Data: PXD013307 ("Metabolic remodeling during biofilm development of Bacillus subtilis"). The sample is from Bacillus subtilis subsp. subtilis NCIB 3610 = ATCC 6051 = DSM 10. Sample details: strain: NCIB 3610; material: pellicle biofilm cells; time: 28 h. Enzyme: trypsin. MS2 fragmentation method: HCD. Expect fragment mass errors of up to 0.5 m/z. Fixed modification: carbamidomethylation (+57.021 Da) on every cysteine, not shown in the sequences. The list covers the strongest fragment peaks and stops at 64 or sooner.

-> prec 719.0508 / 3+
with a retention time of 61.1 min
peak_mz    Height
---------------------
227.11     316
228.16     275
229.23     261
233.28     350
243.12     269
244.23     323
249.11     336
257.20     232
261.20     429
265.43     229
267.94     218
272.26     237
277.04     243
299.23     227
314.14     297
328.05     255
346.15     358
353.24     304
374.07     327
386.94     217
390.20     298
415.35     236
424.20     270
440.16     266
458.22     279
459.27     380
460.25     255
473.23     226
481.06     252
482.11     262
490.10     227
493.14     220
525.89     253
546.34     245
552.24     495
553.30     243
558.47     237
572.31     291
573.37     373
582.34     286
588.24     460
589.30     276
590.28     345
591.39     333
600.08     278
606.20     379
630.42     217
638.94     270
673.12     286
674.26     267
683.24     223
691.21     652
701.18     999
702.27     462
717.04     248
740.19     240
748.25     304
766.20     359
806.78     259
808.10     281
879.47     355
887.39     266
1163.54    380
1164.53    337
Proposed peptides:
  QGALEAIT(-18.01)IIGGAGLAHYFDR, probability 85%
Monoisotopic mass: 2154.1222 Da
Intensity explained: 24%
Bond coverage: 6 of 20
Neutral mass: 2154.131 Da
Order not shown by the fragments: Q1-A3, L4-I7, G11-H17, Y18-R21
Marked peaks:
257.20: b3
482.11: b5-NH3
552.24: b6-H2O
553.30: b6-H2O isotope
582.34: y11^2 or y4-H2O
600.08: y4
638.94: y12^2
683.24: b7
701.18: b16-H2O^2
766.20: b8
879.47: b9
1163.54: y11
1164.53: y11 isotope